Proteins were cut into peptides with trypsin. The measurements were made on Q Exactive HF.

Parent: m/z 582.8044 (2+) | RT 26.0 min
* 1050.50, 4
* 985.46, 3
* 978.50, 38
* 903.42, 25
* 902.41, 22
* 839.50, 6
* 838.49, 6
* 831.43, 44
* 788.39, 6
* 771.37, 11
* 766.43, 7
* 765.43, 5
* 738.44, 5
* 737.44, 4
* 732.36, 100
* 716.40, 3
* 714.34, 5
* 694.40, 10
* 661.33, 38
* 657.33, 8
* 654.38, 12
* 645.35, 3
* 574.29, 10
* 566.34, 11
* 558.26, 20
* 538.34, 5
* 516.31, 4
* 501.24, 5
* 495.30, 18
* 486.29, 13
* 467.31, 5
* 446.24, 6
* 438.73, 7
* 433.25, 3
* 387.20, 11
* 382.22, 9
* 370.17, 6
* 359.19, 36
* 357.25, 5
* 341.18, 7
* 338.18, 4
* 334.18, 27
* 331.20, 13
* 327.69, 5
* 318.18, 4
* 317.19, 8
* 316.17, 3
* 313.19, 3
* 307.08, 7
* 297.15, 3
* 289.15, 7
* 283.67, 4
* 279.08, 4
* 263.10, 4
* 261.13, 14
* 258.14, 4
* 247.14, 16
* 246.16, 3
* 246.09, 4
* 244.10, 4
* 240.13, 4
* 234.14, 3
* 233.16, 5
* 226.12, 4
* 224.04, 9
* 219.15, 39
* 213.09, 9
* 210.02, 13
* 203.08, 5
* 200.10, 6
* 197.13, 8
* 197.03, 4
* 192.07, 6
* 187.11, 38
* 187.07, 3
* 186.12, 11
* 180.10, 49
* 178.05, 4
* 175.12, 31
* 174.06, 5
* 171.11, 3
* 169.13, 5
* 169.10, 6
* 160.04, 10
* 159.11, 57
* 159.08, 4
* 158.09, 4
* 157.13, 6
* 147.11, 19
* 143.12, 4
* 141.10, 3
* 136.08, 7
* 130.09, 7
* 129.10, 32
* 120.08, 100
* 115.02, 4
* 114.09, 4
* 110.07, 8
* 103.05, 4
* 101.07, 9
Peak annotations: y1 +R = 175.12, y2 +A = 246.16, y3 +A = 317.19, y4 +E = 446.24, y5 +Q = 574.29, y6 +S = 661.33, y7 +A = 732.36, y8 +V = 831.43, y9 +F = 978.50, b2 +SV = 187.11, b3 +F = 334.18, b4 +V = 433.25, y1-NH3 = 158.09, b2-H2O = 169.10, b3-H2O = 316.17, a2 = 159.11, internal-VA-CO = 143.12, internal-AS = 159.08, internal-VA = 171.11, internal-VF-CO = 219.15, internal-VAS-H2O = 240.13, internal-VF = 247.14, internal-VAS = 258.14, internal-FVA = 318.18, Q immonium = 101.07, F immonium = 120.08
What it could be: {"SVFVASQEAAR": "confident, 99%"}
Modifications: none
Molecular formula: C50H81N15O17
Calculated monoisotopic mass: 1163.5935 Da
Explained intensity: 49%
Backbone bonds with an ion: 9 of 10
Observed mass: 1163.594 Da
Apparently also in the isolation window: RGPAIAQAFDAEGKPSK (3+), giving y1 = 147.11, y2 = 234.14, y3 = 331.20, b4 = 382.22, b5 = 495.30, y5 = 516.31, b6 = 566.34, y6 = 645.35, b7 = 694.40, y7 = 716.40, b8 = 765.43